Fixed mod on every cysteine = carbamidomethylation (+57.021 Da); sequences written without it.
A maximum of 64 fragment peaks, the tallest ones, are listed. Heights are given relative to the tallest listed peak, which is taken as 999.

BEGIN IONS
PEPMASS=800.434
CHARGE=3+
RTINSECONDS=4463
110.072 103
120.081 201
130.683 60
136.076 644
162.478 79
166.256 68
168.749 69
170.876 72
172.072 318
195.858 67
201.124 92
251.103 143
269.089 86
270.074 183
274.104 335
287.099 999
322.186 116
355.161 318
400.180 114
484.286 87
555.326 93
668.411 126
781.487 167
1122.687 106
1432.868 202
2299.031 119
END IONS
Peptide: GNDLISADYSQIELVLLAHLSK (90%)
Mods: none
Elemental formula: C107H175N27O35
Matched intensity: 79%
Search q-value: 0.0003
Precursor neutral mass: 2398.280 Da
Fragment ions:
  110.07 imm(H)
  136.08 imm(Y)
  172.07 b2
  201.12 internal IS
  251.10 internal YS
  269.09 b3-H2O
  270.07 b3-NH3
  274.10 internal SAD
  287.10 b3
  322.19 internal LAH
  400.18 b4
  484.29 y4
  555.33 y5
  668.41 y6
  781.49 y7
  1122.69 y10
  1432.87 y13-H2O

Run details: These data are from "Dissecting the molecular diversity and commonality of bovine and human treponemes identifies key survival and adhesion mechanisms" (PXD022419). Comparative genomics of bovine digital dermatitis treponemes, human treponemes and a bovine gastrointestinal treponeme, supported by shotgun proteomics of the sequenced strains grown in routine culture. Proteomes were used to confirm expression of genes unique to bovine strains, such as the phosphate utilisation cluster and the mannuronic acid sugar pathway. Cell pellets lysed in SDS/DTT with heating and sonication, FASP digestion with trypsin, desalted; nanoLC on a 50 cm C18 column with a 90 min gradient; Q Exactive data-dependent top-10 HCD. Proteolysis: trypsin. Instrument: Q Exactive.